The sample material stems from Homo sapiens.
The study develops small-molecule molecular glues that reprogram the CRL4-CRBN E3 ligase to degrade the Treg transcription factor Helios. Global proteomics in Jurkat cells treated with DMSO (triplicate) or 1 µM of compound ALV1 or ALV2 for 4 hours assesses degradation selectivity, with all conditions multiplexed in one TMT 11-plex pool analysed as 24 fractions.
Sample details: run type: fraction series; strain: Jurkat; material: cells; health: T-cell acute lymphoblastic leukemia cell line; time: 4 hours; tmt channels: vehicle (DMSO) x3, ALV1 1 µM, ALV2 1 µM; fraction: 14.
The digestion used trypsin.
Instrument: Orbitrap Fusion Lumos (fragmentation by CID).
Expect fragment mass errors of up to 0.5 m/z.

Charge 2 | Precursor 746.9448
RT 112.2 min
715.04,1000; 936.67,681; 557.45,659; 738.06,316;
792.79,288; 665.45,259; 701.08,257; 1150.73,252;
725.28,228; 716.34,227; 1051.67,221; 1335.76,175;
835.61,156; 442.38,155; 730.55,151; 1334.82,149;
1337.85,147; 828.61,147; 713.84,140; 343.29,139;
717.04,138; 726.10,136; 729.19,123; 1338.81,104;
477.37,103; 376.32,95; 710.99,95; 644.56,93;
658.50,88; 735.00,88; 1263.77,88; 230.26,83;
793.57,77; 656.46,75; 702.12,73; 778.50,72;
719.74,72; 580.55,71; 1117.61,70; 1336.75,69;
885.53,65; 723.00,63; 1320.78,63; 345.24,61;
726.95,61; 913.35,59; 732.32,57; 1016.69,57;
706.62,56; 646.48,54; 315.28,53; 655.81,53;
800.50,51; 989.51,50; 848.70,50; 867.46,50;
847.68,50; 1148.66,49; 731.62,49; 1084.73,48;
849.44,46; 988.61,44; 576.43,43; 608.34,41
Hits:
* [TMT6plex]-IVDTGIGMTK[TMT6plex] 50%
* [TMT6plex]-LVDTGIGMTK[TMT6plex] 50%
Neutral mass: 1491.875 Da
Explained peaks (best match): 315.28 = a1, 343.29 = b1, 376.32 = y1, 442.38 = b2, 477.37 = y2, 557.45 = b3, 608.34 = y3, 658.50 = b4, 665.45 = y4, 738.06 = parent-H2O^2, 778.50 = y5, 800.50 = a6, 828.61 = b6, 835.61 = y6, 885.53 = b7, 936.67 = y7, 988.61 = a8, 1016.69 = b8, 1051.67 = y8, 1117.61 = b9, 1150.73 = y9